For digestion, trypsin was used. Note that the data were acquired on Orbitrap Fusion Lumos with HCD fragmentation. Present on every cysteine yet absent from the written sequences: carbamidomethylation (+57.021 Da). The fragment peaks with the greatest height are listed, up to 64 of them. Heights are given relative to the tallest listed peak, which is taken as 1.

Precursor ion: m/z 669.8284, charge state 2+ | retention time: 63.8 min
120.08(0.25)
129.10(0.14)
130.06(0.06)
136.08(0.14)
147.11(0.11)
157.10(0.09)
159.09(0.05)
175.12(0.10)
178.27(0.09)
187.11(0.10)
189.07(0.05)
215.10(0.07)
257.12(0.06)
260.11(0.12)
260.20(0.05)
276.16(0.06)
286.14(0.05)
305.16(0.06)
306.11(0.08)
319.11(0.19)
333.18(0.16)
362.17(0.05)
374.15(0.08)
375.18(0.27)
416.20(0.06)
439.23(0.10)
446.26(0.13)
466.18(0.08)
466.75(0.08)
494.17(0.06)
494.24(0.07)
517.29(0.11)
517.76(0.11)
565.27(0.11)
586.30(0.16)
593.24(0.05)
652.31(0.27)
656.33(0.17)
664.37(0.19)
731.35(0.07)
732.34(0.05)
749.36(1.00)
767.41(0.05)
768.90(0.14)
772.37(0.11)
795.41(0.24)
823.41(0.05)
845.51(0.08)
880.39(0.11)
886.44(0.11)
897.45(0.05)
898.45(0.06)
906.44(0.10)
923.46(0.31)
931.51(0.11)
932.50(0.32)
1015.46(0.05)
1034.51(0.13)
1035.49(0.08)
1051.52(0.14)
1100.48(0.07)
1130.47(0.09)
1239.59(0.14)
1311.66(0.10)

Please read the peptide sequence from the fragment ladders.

The precursor has m/z 669.8284 and charge 2+, which gives a neutral mass of 1337.642 Da.

y series, C-terminal end first, starting from the mass of water plus a proton (19.018):
y1 147.11: +128.09 = K
y(n) 333.18: +186.07 = a gap (could be W, or A + D, or E + G, in either order)
y(n) 446.26: +113.08 = L/I
y(n) 517.29: +71.03 = A
y(n) 664.37: +147.08 = F
y(n) 795.41: +131.04 = M
y(n) 923.46: +128.05 = Q
y(n) 1051.52: +128.06 = Q
y(n) 1239.59: +188.07 = a gap (could be G + M, or S + T, in either order)
What is left from the last y ion to MH+: 99.06 = V

b ladder as read from the N-terminus, with a proton (1.007) as the base:
b(n) 157.10: +156.09 = a gap (could be R, or G + V, in either order)
b(n) 416.20: +259.10 = a gap (could be C(+57.02) + V, or M + Q, in either order)

Joining the ladders at b 157.10 and y 1239.59: 57.03 = G
Joining the ladders at b 157.10 and y 1051.52: 131.04 = M

Together the steps give VGMQQMFAL(186.07 Da)K, with each open stretch written as its mass. L = Leu or Ile.

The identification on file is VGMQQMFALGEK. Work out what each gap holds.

The gap of 186.07 is GE, calculated 186.064.
The peptide's calculated mass is 1337.647 Da.

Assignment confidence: secure
Ion assignments: 147.11 y1+ +K, 333.18 y3+ +GE, 446.26 y4+ +L, 517.29 y5+ +A, 664.37 y6+ +F, 795.41 y7+ +M, 923.46 y8+ +Q, 1051.52 y9+ +Q, 1239.59 y11+ +GM, 157.10 b2+ +VG, 416.20 b4+ +MQ, 906.44 y8-NH3+, 1034.51 y9-NH3+, 517.76 y9-NH3++, 129.10 a2+, 120.08 Imm-F